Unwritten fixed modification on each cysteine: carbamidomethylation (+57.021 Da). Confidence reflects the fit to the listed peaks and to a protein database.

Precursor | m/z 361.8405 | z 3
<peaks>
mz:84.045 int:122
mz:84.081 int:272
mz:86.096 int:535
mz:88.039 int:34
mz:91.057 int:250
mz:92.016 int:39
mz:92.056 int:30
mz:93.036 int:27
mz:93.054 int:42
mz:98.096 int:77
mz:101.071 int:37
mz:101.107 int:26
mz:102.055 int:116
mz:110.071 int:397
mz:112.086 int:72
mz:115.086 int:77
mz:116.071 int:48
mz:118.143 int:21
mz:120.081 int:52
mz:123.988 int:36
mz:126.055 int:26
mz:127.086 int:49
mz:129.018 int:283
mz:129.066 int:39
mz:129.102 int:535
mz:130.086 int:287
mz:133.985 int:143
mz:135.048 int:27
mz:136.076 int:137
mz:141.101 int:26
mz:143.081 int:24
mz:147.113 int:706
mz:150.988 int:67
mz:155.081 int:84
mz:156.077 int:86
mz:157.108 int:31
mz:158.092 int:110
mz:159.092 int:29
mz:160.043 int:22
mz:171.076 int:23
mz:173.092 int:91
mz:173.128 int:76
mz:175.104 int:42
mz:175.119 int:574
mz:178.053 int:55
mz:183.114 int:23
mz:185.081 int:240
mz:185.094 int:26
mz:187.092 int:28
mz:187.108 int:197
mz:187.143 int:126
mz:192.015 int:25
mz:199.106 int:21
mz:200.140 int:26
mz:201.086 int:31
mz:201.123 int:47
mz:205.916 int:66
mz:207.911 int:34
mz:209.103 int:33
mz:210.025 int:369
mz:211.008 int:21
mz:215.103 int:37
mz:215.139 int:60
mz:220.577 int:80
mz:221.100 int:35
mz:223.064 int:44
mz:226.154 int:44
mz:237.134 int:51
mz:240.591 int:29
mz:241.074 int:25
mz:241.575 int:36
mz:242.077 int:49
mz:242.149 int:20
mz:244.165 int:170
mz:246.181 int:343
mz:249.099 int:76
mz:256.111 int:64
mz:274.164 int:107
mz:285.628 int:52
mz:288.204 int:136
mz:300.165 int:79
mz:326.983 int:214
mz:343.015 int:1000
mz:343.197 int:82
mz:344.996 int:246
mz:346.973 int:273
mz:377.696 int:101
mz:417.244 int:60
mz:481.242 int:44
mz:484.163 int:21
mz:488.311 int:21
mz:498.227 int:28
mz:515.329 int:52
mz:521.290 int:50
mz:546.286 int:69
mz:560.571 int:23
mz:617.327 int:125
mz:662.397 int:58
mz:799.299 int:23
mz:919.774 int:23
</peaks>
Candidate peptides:
1. AEEHAEELR, probability 0.99
Mods: none; Formula: C44H70N14O18; Precursor mass error: +0.4 ppm; Intensity explained: 24%; Backbone bonds with an ion: 7 of 8; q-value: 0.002; Source protein: B box and SPRY domain-containing protein (Bspry, Q80YW5); Position in protein: 107-115; Order taken from the database: A1-E2
Peak labels: 84.045 immonium E-H2O; 86.096 immonium L/I; 102.055 immonium E; 110.071 immonium H; 112.086 immonium R-NH3; 157.108 y1-H2O; 158.092 y1-NH3; 173.092 a2; 175.119 y1; 201.086 b2; 288.204 y2; 300.165 y5-H2O++; 377.696 y6++; 417.244 y3; 498.227 y8-NH3++; 546.286 y4; 617.327 y5

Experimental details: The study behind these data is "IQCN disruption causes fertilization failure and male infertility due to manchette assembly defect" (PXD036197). The sample was taken from Mus musculus. Sample details: strain: C57BL/6J; material: testis; time: 8 weeks of age; extract: calmodulin immunoprecipitation eluate. The digestion used trypsin. The peptides were measured on Q Exactive HF. These are deconvoluted peaks, so an ion of higher charge, the precursor included, can appear at its 1+ m/z.